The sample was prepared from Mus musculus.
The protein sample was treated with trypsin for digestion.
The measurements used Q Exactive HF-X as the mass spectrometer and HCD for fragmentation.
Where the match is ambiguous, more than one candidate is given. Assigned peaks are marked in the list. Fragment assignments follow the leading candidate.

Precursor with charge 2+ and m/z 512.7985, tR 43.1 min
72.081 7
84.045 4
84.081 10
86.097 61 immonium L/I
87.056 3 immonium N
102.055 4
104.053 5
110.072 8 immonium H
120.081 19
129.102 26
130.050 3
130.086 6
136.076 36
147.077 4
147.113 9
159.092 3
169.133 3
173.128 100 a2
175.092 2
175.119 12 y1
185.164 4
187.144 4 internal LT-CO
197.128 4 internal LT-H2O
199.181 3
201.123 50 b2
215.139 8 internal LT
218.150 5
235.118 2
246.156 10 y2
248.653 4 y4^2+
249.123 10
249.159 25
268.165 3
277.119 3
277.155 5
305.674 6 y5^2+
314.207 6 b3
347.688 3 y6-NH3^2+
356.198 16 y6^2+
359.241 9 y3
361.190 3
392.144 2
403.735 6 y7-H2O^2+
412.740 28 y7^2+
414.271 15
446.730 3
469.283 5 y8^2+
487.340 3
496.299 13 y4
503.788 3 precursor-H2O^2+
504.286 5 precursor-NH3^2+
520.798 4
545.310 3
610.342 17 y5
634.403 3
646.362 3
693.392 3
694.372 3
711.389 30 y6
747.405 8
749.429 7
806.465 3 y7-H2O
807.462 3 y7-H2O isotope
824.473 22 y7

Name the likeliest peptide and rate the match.
SLLTNHLAR
Estimated confidence: high, 99%

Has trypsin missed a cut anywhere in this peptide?
No missed sites.

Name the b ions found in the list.
b2 and b3.